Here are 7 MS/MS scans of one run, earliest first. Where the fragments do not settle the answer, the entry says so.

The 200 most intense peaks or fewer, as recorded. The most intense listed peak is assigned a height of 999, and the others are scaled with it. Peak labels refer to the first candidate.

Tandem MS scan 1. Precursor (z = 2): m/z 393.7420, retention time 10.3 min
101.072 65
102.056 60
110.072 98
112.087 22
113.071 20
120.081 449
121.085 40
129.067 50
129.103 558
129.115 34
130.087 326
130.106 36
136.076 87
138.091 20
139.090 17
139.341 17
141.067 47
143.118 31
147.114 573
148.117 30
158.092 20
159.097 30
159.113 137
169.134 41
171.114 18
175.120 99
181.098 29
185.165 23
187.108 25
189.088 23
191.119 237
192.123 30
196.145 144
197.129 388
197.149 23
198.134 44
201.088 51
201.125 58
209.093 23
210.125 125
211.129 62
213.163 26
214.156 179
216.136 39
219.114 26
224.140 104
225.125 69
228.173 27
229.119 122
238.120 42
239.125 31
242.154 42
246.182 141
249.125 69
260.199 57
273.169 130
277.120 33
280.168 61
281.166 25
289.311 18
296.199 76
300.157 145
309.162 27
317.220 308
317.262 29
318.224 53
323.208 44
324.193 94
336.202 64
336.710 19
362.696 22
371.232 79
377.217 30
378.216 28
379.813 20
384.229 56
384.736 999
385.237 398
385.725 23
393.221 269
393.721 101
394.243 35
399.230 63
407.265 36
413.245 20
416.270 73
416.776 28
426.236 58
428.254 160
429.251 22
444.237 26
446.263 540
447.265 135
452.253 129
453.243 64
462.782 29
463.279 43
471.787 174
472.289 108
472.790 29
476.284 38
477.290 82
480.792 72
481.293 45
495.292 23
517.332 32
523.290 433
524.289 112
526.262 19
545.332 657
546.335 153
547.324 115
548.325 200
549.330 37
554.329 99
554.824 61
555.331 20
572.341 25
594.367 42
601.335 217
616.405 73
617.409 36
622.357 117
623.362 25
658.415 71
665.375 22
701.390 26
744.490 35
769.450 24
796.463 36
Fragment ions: 147.114 (y1) | 246.182 (y2) | 317.220 (y3) | 446.263 (y4) | 545.332 (y5) | 273.169 (y5^2+) | 658.415 (y6) | 242.154 (b2) | 129.103 (y1-18) | 130.087 (y1-17) | 228.173 (y2-18) | 428.254 (y4-18) | 224.140 (b2-18) | 225.125 (b2-17) | 323.208 (b3-18) | 324.193 (b3-17) | 452.253 (b4-18) | 523.290 (b5-18) | 622.357 (b6-18) | 101.072 (a1) | 214.156 (a2) | 384.736 (p-18^2+) | 143.118 (AV-28 internal) | 171.114 (AV internal) | 185.165 (LV-28 internal) | 201.088 (EA internal) | 201.125 (VE-28 internal) | 213.163 (LV internal) | 229.119 (VE internal) | 300.157 (VEA internal) | 413.245 (LVEA internal) | 102.056 (immonium E) | 130.106 (y1-18 isotope) | 148.117 (y1 isotope) | 318.224 (y3 isotope) | 385.237 (p-18^2+ isotope) | 447.265 (y4 isotope) | 524.289 (b5-18 isotope) | 546.335 (y5 isotope) | 623.362 (b6-18 isotope)
Leading candidate: QLVEAVK - 0.90; or QIVEAVK - 0.05
I/L variants: identical fragment masses.
Elemental formula: C35H63N9O11
Precursor neutral mass: 785.469 Da

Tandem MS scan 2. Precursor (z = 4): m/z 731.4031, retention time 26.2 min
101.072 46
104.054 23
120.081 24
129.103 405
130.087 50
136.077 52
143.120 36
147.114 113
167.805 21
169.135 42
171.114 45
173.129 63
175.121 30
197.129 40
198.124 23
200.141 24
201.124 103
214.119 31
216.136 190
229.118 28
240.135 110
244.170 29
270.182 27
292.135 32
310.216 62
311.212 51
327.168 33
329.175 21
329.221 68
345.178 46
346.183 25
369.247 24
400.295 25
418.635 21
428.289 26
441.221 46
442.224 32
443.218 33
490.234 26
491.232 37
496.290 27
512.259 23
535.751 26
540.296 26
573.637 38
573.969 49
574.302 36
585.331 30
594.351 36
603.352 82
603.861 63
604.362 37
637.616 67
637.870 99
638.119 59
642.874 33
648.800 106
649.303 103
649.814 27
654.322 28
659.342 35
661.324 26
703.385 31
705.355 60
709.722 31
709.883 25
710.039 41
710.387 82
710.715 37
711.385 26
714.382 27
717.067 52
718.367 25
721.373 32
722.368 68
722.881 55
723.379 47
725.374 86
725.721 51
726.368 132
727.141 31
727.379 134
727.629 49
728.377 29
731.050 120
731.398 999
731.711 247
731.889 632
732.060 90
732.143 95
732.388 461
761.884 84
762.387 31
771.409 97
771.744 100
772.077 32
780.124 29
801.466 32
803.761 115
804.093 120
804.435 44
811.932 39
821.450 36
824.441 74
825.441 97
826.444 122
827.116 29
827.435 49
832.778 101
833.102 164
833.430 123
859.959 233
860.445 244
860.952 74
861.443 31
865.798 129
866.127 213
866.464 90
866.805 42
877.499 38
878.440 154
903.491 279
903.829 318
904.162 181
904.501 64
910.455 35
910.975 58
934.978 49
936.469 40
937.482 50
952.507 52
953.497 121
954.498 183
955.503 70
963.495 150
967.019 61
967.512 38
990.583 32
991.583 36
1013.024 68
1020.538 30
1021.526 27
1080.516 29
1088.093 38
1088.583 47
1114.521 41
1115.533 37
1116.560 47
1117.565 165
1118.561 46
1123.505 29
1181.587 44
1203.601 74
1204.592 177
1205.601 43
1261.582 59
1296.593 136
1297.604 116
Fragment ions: no assignments
Leading candidate: no peptide assigned
Precursor neutral mass: 2921.583 Da

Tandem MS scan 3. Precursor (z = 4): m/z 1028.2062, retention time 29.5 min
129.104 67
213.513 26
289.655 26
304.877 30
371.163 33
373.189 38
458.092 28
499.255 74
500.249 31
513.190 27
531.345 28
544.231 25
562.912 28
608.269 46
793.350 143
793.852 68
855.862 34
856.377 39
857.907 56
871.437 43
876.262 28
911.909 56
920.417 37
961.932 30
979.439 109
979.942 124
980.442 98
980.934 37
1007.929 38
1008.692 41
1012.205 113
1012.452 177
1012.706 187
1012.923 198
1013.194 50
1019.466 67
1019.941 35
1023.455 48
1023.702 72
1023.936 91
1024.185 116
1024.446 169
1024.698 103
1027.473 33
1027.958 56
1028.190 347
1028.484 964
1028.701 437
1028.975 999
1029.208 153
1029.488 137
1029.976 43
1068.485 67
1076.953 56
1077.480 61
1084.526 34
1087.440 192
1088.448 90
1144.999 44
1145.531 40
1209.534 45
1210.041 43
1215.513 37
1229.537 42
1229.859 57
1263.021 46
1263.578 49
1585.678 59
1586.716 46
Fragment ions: no assignments
Leading candidate: unassigned
Precursor neutral mass: 4108.796 Da

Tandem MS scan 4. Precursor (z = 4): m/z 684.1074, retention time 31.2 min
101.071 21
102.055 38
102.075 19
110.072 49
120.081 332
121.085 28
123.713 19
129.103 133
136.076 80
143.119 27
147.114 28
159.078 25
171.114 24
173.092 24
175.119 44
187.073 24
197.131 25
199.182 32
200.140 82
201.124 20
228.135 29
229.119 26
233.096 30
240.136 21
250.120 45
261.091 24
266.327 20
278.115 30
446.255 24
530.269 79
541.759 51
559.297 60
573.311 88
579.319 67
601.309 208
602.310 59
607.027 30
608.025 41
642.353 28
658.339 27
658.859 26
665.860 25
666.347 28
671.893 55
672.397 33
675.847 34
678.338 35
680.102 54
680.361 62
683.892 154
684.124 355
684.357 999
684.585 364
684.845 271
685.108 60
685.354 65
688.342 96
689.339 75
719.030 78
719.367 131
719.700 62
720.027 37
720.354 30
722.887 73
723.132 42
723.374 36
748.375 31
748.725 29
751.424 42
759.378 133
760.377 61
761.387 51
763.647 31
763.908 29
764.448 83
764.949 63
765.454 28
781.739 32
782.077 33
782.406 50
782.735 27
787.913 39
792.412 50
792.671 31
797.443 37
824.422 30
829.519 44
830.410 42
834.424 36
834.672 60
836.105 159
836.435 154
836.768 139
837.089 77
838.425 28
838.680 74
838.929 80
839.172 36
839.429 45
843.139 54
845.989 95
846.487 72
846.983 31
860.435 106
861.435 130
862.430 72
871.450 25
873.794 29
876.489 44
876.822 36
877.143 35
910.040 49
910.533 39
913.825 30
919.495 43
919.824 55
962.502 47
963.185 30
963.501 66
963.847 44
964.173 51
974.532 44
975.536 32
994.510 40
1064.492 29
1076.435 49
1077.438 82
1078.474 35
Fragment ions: no assignments
Leading candidate: unidentified
Precursor neutral mass: 2732.400 Da

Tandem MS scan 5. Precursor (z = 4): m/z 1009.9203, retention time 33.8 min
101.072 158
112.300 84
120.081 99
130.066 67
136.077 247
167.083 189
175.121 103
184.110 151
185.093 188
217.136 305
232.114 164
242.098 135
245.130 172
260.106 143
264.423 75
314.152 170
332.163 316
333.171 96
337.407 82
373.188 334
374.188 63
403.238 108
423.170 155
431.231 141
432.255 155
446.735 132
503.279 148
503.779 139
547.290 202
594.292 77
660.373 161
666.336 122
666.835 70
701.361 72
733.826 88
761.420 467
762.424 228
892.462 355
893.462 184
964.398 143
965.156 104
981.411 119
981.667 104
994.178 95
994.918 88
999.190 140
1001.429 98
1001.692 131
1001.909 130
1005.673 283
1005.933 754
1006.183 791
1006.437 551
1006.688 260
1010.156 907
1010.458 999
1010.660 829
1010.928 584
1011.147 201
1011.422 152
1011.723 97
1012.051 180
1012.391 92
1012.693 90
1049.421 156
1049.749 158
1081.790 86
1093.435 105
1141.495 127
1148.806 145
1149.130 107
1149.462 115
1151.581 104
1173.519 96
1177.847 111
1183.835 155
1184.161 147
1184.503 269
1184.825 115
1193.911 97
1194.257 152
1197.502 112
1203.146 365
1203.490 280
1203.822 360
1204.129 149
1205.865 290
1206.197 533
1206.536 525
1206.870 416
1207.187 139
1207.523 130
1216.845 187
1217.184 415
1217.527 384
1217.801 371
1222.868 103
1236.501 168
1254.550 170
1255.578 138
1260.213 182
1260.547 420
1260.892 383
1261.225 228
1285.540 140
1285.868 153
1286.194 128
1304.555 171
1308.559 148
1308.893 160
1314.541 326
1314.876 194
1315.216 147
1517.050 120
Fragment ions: no assignments
Leading candidate: no confident match
Precursor neutral mass: 4035.652 Da

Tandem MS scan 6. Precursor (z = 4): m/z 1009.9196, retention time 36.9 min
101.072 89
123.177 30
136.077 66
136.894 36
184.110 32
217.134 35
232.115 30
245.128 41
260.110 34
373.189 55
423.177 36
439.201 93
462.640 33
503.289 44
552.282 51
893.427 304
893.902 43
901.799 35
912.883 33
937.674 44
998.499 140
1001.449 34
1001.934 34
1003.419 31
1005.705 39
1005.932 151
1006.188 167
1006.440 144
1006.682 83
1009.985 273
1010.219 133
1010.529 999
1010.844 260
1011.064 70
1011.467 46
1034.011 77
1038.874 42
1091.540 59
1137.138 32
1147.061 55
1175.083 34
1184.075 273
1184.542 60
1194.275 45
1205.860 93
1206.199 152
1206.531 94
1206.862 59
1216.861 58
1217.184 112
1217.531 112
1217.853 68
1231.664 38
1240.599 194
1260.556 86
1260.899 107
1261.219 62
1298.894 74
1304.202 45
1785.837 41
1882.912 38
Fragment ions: no assignments
Leading candidate: unidentified
Precursor neutral mass: 4035.649 Da

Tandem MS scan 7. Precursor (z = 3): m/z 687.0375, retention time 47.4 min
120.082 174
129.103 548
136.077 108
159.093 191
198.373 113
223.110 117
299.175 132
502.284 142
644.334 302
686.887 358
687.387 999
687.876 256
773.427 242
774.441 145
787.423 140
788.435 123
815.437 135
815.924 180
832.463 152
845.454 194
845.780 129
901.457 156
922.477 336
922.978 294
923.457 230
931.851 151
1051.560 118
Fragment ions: no assignments
Leading candidate: no reliable match
Precursor neutral mass: 2058.091 Da

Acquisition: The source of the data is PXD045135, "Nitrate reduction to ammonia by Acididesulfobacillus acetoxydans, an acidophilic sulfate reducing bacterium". The specimen is from Acididesulfobacillus acetoxydans. The sample: strain: DSM 29876; material: cells; medium: anoxic basal medium with glycerol and yeast extract; time: mid-exponential phase; treatment: sulfate as electron acceptor (20 mM sulfate). enzyme=trypsin. Data were collected with HCD fragmentation on Orbitrap Exploris 480.